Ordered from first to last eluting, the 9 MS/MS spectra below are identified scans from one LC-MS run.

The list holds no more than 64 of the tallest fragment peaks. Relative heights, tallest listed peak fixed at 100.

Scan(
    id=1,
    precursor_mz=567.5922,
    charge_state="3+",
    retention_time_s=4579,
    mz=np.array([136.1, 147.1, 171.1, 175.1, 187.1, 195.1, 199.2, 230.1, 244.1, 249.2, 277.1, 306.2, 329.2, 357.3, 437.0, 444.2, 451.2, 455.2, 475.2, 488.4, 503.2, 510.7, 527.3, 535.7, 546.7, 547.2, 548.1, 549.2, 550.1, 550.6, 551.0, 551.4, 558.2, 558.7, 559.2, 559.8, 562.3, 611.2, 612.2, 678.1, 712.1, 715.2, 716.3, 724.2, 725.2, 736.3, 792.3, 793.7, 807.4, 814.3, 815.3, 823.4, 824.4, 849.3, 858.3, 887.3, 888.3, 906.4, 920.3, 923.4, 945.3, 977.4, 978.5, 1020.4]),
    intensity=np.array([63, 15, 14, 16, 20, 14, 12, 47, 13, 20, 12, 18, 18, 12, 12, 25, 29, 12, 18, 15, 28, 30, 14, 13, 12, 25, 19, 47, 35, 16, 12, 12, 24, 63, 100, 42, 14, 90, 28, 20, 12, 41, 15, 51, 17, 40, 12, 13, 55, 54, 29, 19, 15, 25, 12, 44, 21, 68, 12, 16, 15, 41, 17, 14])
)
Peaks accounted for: 175.1 is y1 +R, 451.2 is y3 +EM(ox), 611.2 is y4 +C(cam), 306.2 is y4^2+, 724.2 is y5 +L, 887.3 is y6 +Y, 444.2 is y6^2+, 715.2 is b7, 814.3 is b8 +V, 977.4 is b9 +Y, 136.1 is imm Y, 612.2 is y4 M+1, 716.3 is b7 M+1, 725.2 is y5 M+1, 815.3 is b8 M+1, 888.3 is y6 M+1, 978.5 is b9 M+1
Best candidate: LKADDDGVYLC(cam)EM(ox)R
Posterior probability: 99%

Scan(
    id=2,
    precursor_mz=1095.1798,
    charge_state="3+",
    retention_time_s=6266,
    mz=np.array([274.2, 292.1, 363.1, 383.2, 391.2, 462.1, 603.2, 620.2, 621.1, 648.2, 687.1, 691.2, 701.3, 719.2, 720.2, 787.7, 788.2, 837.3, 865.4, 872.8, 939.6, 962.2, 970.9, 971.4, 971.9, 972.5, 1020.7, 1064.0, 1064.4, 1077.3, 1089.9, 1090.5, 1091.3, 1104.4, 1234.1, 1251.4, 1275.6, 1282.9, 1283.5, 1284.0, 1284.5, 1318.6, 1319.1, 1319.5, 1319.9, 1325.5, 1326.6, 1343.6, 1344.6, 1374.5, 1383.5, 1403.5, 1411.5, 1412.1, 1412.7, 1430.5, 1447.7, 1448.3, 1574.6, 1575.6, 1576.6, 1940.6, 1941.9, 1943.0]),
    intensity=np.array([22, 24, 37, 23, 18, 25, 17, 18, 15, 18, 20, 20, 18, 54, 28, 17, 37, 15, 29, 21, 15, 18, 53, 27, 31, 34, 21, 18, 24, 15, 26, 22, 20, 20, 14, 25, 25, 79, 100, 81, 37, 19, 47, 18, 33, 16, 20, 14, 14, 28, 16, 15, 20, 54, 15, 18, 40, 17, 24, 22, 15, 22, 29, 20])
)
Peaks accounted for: 687.1 is y13^2+, 1430.5 is y14 +G, 1574.6 is y16 +GS, 787.7 is y16^2+, 837.3 is y17^2+ +V, 872.8 is y18^2+ +A, 1940.6 is y20 +PV, 970.9 is y20^2+, 1020.7 is y21^2+ +V, 1064.4 is y22^2+ +S, 1283.5 is y26^2+, 1319.1 is y27^2+ +A, 1383.5 is y28^2+ +E, 1412.1 is y29^2+ +G, 292.1 is b3 +FSG, 391.2 is b4 +V, 462.1 is b5 +A, 648.2 is b7 +GE, 719.2 is b8 +A, 1343.6 is b14, 274.2 is b3-H2O, 701.3 is b8-H2O, 1325.5 is b14-H2O, 1326.6 is b14-NH3, 620.2 is a7, 691.2 is a8, 363.1 is y3-H2O or a4, 720.2 is b8 M+1, 1344.6 is b14 M+1, 1575.6 is y16 M+1
Best candidate: FSGVAGEAPNNLSVPVAVGSGPGQGDTDNHASM(ox)K
Posterior probability: 90%

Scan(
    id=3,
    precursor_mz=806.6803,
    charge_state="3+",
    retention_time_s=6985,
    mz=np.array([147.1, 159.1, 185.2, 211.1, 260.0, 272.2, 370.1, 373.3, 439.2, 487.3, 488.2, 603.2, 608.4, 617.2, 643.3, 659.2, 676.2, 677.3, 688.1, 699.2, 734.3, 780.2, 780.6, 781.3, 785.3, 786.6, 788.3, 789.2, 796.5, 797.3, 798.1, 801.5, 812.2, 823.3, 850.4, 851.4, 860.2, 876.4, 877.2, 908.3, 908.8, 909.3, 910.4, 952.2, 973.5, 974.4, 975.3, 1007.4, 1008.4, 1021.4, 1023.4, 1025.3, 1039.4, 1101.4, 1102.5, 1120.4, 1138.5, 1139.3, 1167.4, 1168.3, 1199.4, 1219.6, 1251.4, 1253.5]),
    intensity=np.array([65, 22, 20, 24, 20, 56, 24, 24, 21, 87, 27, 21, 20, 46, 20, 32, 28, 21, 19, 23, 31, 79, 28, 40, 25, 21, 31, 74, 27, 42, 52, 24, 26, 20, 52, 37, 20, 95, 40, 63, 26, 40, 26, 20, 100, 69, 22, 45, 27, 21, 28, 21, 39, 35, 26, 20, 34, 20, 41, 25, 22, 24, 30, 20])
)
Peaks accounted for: 272.2 is y2 +PR, 617.2 is y5 +TDE, 780.2 is y6 +Y, 908.3 is y7 +Q, 1007.4 is y8 +V, 1167.4 is y9 +C(cam), 734.3 is y12^2+ +SVL, 798.1 is y13^2+ +E, 676.2 is b6, 823.3 is b7 +M(ox), 952.2 is b8 +E, 1039.4 is b9 +S, 1138.5 is b10 +V, 1251.4 is b11 +L, 1021.4 is b9-H2O, 1120.4 is b10-H2O, 1008.4 is y8 M+1, 1139.3 is b10 M+1, 1168.3 is y9 M+1
Best candidate: GDM(ox)DQIM(ox)ESVLC(cam)VQYTDEPR
Posterior probability: 99%

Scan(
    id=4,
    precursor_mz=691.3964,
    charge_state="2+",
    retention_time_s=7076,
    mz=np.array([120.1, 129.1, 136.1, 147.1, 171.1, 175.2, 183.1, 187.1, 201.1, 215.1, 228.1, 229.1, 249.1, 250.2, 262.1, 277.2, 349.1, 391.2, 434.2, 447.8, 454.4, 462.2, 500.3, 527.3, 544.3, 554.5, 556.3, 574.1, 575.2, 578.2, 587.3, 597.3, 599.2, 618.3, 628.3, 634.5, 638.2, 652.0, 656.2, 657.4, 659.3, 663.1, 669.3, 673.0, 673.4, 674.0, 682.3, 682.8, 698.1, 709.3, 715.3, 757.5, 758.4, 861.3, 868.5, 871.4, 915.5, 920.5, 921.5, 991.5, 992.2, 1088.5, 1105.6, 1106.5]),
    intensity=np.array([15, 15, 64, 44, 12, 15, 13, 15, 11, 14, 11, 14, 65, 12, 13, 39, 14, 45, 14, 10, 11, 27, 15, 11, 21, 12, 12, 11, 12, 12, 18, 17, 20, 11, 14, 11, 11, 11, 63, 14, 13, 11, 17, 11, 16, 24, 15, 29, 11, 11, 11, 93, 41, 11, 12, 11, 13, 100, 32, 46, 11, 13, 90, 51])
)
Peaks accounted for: 175.2 is y1 +R, 500.3 is y4 +VLL, 656.2 is y6 +GV, 757.5 is y7 +T, 920.5 is y8 +Y, 991.5 is y9 +A, 1105.6 is y10 +N, 277.2 is b2 +YL, 391.2 is b3 +N, 462.2 is b4 +A, 709.3 is b6-NH3, 249.1 is a2, 434.2 is a4, 597.3 is a5, 682.3 is parent-H2O^2+, 657.4 is y6 M+1, 758.4 is y7 M+1, 921.5 is y8 M+1, 1106.5 is y10 M+1
Best candidate: YLNAYTGVVLLR
Posterior probability: 99%

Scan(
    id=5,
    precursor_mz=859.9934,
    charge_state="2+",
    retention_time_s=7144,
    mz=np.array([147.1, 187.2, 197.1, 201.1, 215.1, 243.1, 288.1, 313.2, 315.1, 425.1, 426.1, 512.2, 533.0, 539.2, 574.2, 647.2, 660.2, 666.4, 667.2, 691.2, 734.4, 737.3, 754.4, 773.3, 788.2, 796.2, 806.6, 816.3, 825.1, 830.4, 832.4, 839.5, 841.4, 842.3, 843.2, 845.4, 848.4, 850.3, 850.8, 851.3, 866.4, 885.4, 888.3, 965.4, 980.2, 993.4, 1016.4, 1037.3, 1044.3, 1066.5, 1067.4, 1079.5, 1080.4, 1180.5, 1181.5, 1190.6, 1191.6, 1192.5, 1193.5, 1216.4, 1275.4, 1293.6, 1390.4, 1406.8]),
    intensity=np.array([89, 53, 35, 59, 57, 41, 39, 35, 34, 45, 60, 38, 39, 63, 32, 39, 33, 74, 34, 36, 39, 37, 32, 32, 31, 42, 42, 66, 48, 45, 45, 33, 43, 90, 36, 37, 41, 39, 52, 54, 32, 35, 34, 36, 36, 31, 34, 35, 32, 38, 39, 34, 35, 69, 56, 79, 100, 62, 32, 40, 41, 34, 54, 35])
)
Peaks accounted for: 288.1 is y2 +LR, 666.4 is y6, 737.3 is y7 +A, 866.4 is y8 +E, 1066.5 is y10 +SI, 1180.5 is y11 +N, 1293.6 is y12 +I, 647.2 is y12^2+, 1406.8 is y13 +L, 313.2 is b4, 426.1 is b5 +L, 539.2 is b6 +I, 851.3 is parent-H2O^2+, 667.2 is y6 M+1, 1181.5 is y11 M+1
Best candidate: AAAVLINSIEAPSPPLR
Posterior probability: 99%

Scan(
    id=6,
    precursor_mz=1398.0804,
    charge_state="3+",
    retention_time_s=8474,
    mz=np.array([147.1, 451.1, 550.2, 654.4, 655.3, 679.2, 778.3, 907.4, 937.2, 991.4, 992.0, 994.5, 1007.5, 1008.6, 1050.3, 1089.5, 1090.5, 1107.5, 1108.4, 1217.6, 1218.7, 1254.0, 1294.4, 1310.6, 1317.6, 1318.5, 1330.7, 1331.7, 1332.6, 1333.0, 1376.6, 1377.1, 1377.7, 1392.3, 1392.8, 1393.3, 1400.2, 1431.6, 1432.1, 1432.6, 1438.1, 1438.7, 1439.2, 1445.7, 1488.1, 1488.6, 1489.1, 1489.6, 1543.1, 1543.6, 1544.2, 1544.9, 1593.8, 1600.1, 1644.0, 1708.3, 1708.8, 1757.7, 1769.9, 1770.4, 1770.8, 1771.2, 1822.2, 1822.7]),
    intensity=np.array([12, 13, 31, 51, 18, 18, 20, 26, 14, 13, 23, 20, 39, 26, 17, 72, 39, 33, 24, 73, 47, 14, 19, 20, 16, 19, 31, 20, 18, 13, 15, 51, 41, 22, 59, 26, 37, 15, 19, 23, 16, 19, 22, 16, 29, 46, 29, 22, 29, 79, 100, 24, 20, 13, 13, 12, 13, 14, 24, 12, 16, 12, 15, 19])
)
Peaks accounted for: 147.1 is y1 +K, 654.4 is y6, 1007.5 is y10, 1217.6 is y12 +PL, 1330.7 is y13 +I, 1445.7 is y14 +D, 1438.7 is y27^2+, 1543.6 is y29^2+ +PL, 1600.1 is y30^2+ +I, 1708.3 is y32^2+ +ES, 1757.7 is y33^2+ +V, 1822.2 is y34^2+ +E, 451.1 is b4, 550.2 is b5 +V, 679.2 is b6 +E, 778.3 is b7 +V, 907.4 is b8 +E, 994.5 is b9 +S, 1107.5 is b10 +I, 1317.6 is b12 +PL, 991.4 is b18^2+, 1254.0 is b23^2+, 1310.6 is b24^2+ +I, 1432.1 is b26^2+ +QD, 1488.6 is b27^2+ +I, 1593.8 is b29^2+ +PL, 1769.9 is b33^2+, 1089.5 is b10-H2O, 1392.3 is parent-H2O^3+, 655.3 is y6 M+1, 1008.6 is y10 M+1, 1090.5 is b10-H2O M+1, 1108.4 is b10 M+1, 1218.7 is y12 M+1, 1331.7 is y13 M+1
Best candidate: NAQHVEVESIPLPDM(ox)PHAPSNILIQDIPLPGAQPPSILK
Posterior probability: 90%

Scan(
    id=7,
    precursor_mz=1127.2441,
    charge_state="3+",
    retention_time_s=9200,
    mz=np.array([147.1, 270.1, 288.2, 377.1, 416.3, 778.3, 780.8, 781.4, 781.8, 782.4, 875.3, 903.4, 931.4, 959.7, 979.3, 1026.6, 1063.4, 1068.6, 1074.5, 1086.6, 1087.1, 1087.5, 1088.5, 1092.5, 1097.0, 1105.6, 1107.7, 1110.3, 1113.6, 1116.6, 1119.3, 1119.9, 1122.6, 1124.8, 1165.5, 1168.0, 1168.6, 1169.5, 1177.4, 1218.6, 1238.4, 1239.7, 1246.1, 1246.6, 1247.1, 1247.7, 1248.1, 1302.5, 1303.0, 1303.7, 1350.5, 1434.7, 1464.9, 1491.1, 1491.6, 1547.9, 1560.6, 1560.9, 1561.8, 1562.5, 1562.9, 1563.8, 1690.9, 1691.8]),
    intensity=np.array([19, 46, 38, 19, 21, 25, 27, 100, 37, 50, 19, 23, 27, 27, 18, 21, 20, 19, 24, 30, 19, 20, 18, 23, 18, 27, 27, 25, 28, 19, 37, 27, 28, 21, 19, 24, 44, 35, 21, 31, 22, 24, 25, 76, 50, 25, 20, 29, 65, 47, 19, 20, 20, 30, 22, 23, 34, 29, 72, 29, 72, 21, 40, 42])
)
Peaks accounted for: 1107.7 is y9, 1350.5 is y11 +NE, 1560.6 is y13 +PL, 1168.0 is y20^2+, 1246.1 is y22^2+ +GV, 1302.5 is y23^2+ +I, 288.2 is b3 +SSL, 1218.6 is b12, 1464.9 is b14 +M(ox)V, 1690.9 is b16 +LL, 270.1 is b3-H2O, 1086.6 is b11-NH3, 147.1 is y1 or a2, 1691.8 is b16 M+1
Best candidate: SSLLDNM(ox)IGVGDM(ox)VLLEPLNEETFIDNLKK
Posterior probability: 90%

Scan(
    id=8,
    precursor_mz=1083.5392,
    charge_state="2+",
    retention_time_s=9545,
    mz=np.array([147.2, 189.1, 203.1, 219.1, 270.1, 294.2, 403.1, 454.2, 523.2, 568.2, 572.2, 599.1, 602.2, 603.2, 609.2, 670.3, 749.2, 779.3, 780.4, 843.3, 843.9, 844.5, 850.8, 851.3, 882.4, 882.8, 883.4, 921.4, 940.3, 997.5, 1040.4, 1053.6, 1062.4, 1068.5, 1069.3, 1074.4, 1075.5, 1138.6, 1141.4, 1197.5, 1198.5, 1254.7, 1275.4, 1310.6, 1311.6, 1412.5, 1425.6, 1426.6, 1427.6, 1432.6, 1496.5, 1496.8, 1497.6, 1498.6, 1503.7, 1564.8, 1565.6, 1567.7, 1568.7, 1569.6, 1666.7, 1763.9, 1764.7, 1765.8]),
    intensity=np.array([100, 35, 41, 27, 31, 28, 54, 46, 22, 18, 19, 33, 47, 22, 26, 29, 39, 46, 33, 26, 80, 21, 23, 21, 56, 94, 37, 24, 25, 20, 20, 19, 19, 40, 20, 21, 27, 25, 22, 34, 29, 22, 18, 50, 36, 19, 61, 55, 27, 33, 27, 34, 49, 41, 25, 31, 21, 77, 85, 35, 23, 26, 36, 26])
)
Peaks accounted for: 147.2 is y1 +K, 294.2 is y2 +F, 609.2 is y5 +SDI, 779.3 is y7 +GL, 921.4 is y9 +AA, 1068.5 is y10 +M(ox), 1197.5 is y11 +E, 1310.6 is y12 +L, 1425.6 is y13 +D, 1496.8 is y14 +A, 749.2 is y14^2+, 1567.7 is y15 +A, 1666.7 is y16 +V, 1763.9 is y17 +P, 882.8 is y17^2+, 940.3 is y18^2+ +D, 189.1 is b2 +TS, 403.1 is b4 +VD, 670.3 is b7 +PVA, 270.1 is b3-H2O, 599.1 is y11^2+ or b6, 1074.4 is parent-H2O^2+, 1075.5 is parent-NH3^2+, 1069.3 is y10 M+1, 1198.5 is y11 M+1, 1311.6 is y12 M+1, 1426.6 is y13 M+1, 1568.7 is y15 M+1
Best candidate: TSVDPVAADLEM(ox)AAGLSDIFK
Posterior probability: 99%

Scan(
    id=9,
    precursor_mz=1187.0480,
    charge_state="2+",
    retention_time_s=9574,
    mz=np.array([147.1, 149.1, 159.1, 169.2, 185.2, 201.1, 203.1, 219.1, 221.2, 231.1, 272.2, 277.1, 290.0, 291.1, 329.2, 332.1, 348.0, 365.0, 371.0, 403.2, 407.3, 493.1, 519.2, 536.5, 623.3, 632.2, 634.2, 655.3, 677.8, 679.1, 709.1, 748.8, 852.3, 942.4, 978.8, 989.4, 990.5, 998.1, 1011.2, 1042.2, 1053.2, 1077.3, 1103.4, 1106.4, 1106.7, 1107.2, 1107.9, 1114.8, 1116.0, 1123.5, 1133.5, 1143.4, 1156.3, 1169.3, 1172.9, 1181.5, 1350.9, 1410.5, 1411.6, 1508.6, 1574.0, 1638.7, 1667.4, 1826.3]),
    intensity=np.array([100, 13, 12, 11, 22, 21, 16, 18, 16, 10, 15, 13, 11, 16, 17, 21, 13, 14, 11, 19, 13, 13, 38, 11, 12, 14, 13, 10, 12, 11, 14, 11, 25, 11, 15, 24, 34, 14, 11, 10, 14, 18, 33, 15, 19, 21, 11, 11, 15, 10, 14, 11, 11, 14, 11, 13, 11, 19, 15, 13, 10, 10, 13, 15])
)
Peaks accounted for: 272.2 is y2 +PR, 519.2 is y4 +SC(cam), 632.2 is y5 +L, 989.4 is y8 +PFL, 1103.4 is y9 +N, 1410.5 is y11 +C(cam)F, 1638.7 is y13 +LD, 219.1 is b2 +AF, 332.1 is b3 +L, 403.2 is b4 +A, 1123.5 is b10, 1508.6 is y12-NH3, 201.1 is b2-H2O, 1411.6 is y11 M+1
Best candidate: AFLAGDC(cam)LDC(cam)FNPFLLSC(cam)PR
Posterior probability: 99%

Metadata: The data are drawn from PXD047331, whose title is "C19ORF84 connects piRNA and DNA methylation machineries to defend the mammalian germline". organism=Mus musculus. The digestion used trypsin. Tandem mass spectra were obtained on Orbitrap Fusion Lumos by means of HCD fragmentation. Expect fragment mass errors of up to 0.5 m/z.